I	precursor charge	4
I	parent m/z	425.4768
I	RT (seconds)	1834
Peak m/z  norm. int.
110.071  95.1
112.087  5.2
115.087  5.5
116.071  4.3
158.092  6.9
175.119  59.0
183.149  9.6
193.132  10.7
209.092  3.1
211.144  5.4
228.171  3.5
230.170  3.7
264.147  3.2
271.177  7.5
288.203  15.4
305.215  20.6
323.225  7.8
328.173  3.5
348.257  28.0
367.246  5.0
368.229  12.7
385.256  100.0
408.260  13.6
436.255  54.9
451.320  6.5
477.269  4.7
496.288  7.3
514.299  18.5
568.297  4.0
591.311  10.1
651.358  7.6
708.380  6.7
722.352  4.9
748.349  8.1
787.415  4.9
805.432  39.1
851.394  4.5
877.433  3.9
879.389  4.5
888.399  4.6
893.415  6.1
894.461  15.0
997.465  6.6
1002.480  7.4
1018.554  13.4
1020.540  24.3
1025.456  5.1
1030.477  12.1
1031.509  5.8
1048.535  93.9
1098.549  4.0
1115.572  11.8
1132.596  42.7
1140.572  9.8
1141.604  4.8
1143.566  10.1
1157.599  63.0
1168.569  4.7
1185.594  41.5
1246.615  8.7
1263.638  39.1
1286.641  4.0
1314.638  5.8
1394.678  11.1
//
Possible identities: {"(+304.21)-MMNGRPGHEPLR": "99%"}
Modifications: a TMTpro tag on the N-terminus | Molecular formula: C65[13C]7H120N22[15N]2O19S2 | Precursor mass error: +0.1 ppm | Share of listed intensity explained: 83% | Backbone bonds with an ion: 10 of 11 | Protein match: NADH dehydrogenase [ubiquinone] 1 subunit C2 (Ndufc2, A6I691) | Location: 1-12 | Species: Rattus norvegicus
Identified fragments:
mz,ion
110.071,imm(H)
112.087,imm(R-NH3)
158.092,y1-NH3
175.119,y1
183.149,int(PL-CO)
193.132,y3^2
211.144,int(PL)
271.177,y2-NH3
288.203,y2
305.215,cleaved tag
328.173,int(NGR)
367.246,y3-H2O
368.229,y3-NH3
385.256,y3
408.260,a1
436.255,b1
496.288,y4-H2O
514.299,y4
651.358,y5
708.380,y6
787.415,y7-H2O
805.432,y7
877.433,b5-NH3
894.461,b5
1018.554,y9
1020.540,a7
1031.509,b7-NH3
1048.535,b7
1115.572,y10-NH3
1132.596,y10
1157.599,a8
1168.569,b8-NH3
1185.594,b8
1246.615,y11-NH3
1263.638,y11
1286.641,a9
1314.638,b9

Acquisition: Species sampled: Rattus norvegicus. Experimental condition: material: hippocampus; time: young adult (8 weeks old at start); tmt mix: ethanol gavage and water gavage rats; fraction: 4. Proteolytic enzyme: trypsin. MS/MS acquired on Q Exactive HF.